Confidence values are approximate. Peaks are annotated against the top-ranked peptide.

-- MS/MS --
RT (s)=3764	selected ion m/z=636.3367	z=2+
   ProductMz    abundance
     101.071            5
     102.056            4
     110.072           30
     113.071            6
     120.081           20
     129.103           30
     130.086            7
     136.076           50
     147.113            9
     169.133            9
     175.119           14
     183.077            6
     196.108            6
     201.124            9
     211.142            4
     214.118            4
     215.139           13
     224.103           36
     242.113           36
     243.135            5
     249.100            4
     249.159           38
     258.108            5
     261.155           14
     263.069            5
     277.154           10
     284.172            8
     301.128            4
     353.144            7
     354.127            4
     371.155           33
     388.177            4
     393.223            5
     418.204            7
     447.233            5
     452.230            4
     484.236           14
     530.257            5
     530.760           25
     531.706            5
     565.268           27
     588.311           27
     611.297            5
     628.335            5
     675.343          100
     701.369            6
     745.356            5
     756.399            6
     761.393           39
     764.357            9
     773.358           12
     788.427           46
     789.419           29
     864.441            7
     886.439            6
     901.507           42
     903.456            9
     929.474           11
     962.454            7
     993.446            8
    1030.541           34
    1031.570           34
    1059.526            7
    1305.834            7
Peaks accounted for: 175.119 is y1 | 418.204 is y4 | 588.311 is y6 | 675.343 is y7 | 788.427 is y8 | 901.507 is y9 | 1030.541 is y10 | 242.113 is b2 | 371.155 is b3 | 484.236 is b4 | 224.103 is b2-H2O | 353.144 is b3-H2O | 354.127 is b3-NH3 | 214.118 is a2 | 201.124 is internal-IS | 215.139 is internal-EL-CO | 243.135 is internal-EL | 258.108 is internal-QE | 101.071 is immonium Q | 102.056 is immonium E
Sequence: (+42.01)-AQELISGLGGER
Est. probability: 80%
Observed mass: 1270.659 Da

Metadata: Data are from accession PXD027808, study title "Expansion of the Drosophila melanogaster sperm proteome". The analysed material came from Drosophila melanogaster. Experimental condition: strain: w1118; material: sperm from seminal vesicles; time: 7 days old; medium: cornmeal medium. The protease used was trypsin. These spectra were measured on Q Exactive.